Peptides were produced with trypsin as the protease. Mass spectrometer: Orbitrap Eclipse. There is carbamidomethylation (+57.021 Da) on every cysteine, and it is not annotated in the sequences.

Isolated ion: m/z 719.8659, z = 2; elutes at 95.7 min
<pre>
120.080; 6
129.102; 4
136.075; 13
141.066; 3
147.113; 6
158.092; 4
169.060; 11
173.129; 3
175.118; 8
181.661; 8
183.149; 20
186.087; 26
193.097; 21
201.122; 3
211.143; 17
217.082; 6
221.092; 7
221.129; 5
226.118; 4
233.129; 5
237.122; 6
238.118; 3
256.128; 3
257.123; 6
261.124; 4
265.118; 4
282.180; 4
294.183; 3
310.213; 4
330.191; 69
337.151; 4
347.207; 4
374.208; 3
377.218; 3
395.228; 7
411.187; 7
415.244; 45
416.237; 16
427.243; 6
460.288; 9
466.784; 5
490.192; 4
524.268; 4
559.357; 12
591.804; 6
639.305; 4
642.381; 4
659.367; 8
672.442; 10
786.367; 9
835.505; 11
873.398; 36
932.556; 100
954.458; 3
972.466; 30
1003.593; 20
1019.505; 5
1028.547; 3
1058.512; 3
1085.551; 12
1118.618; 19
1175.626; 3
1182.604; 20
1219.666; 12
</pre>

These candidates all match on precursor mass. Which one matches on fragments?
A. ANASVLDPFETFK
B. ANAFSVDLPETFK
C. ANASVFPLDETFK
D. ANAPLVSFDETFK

D

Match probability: 99%
Fragment matches: [(120.08, "imm F"), (129.10, "y1-H2O+"), (147.11, "y1+"), (158.09, "a2+"), (169.06, "b2-NH3+"), (186.09, "b2+"), (257.12, "b3+"), (282.18, "internal APL"), (294.18, "y2+"), (310.21, "internal PLV"), (337.15, "b4-NH3+"), (377.22, "y3-H2O+"), (395.23, "y3+"), (524.27, "y4+"), (591.80, "y10++"), (639.31, "y5+"), (786.37, "y6+"), (873.40, "y7+"), (954.46, "y8-H2O+"), (972.47, "y8+"), (1085.55, "y9+"), (1182.60, "y10+")]
Probably co-isolated: GYTDAPYLVLATR, charge 2, m/z 720.38; its peaks: y1+ 175.12, b2+ 221.09, y4+ 460.29, y5+ 559.36, y6+ 672.44, y7+ 835.51, y8+ 932.56, y9+ 1003.59, y10+ 1118.62, y11+ 1219.67